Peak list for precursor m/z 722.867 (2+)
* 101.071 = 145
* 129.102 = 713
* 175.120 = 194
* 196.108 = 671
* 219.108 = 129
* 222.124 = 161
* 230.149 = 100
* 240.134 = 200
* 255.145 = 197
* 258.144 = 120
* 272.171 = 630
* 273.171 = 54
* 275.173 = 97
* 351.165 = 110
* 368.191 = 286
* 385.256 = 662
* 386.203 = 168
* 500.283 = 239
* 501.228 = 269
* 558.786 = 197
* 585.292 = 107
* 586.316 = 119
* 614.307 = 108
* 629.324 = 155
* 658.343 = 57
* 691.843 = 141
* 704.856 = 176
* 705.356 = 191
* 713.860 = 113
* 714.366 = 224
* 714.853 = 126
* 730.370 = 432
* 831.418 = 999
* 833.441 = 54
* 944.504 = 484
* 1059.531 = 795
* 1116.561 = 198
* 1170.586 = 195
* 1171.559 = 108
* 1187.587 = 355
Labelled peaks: 101.071 -> Q immonium | 175.120 -> y1 | 230.149 -> a2 | 240.134 -> b2-H2O | 255.145 -> y2-NH3 | 258.144 -> b2 | 272.171 -> y2 | 368.191 -> b3-H2O | 385.256 -> y3 | 386.203 -> b3 | 500.283 -> y4 | 501.228 -> b4 | 585.292 -> y10-H2O++ | 586.316 -> a5 | 614.307 -> b5 | 629.324 -> y5 | 658.343 -> y11++ | 713.860 -> precursor-H2O++ | 730.370 -> y6 | 831.418 -> y7 | 944.504 -> y8 | 1059.531 -> y9 | 1187.587 -> y10
Proposed peptide: (+27.99)-TKQDLTTEDIPR (high)
PTMs: formylation on the N-terminus; Theoretical neutral mass: 1443.7205 Da; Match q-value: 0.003; Protein's organism: Nematostella vectensis; Measured neutral mass: 1443.719 Da; Order not shown by the fragments: none

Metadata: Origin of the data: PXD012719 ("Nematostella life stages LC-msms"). This sample is of Nematostella vectensis origin. Protease used: trypsin. Which instrument and fragmentation? Q Exactive and HCD.